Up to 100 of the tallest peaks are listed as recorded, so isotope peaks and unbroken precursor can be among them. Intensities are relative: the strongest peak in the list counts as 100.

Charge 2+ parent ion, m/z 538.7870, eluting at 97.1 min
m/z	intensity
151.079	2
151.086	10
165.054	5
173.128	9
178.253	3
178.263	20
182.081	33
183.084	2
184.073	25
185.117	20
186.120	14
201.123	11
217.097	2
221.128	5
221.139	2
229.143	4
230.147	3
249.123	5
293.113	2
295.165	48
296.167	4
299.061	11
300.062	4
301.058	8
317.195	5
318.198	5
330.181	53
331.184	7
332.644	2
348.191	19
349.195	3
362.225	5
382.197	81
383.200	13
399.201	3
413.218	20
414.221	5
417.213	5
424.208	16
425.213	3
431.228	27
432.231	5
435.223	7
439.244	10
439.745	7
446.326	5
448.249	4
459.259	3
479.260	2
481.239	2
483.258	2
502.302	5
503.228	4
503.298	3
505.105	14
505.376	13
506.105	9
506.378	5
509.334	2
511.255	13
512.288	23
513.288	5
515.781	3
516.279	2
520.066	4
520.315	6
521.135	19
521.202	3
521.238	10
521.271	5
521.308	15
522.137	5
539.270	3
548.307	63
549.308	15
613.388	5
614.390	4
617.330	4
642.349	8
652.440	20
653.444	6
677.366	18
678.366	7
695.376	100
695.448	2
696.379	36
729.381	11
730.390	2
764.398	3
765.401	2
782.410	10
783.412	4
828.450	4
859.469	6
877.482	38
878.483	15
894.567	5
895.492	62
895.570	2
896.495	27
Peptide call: TFVSIFSLY (confidence 99%)
Modified residues: none
Elemental formula: C54H77N9O14
Calculated monoisotopic mass: 1075.5590 Da
Backbone bonds with an ion: 7 of 8
Protein: Sodium-coupled neutral amino acid symporter 2 (SLC38A2, Q96QD8)
Location: 109-117
Species: Homo sapiens
Residues the ladder does not order: T1-F2
Ions assigned: 182.08 [y1 +Y], 295.17 [y2 +L], 382.20 [y3 +S], 642.35 [y5 +IF], 729.38 [y6 +S], 828.45 [y7 +V], 249.12 [b2 +TF], 348.19 [b3 +V], 435.22 [b4 +S], 548.31 [b5 +I], 695.38 [b6 +F], 782.41 [b7 +S], 895.49 [b8 +L], 511.26 [y4-H2O], 330.18 [b3-H2O], 417.21 [b4-H2O], 677.37 [b6-H2O], 764.40 [b7-H2O], 877.48 [b8-H2O], 221.13 [a2], 520.32 [a5], 173.13 [SI-CO internal], 201.12 [SI internal], 183.08 [y1 iso1], 296.17 [y2 iso1], 331.18 [b3-H2O iso1], 349.20 [b3 iso1], 383.20 [y3 iso1], 549.31 [b5 iso1], 678.37 [b6-H2O iso1], 696.38 [b6 iso1], 730.39 [y6 iso1], 765.40 [b7-H2O iso1], 783.41 [b7 iso1], 878.48 [b8-H2O iso1], 896.50 [b8 iso1]

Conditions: In terms of species, the sample is from Homo sapiens. Sample details: material: brain tumor tissue; clinical group: medulloblastoma; extract: HLA class I immunoprecipitation (W6/32). Protease treatment was omitted before the peptides were measured. Spectra were acquired by CID fragmentation; the instrument was Orbitrap Fusion Lumos.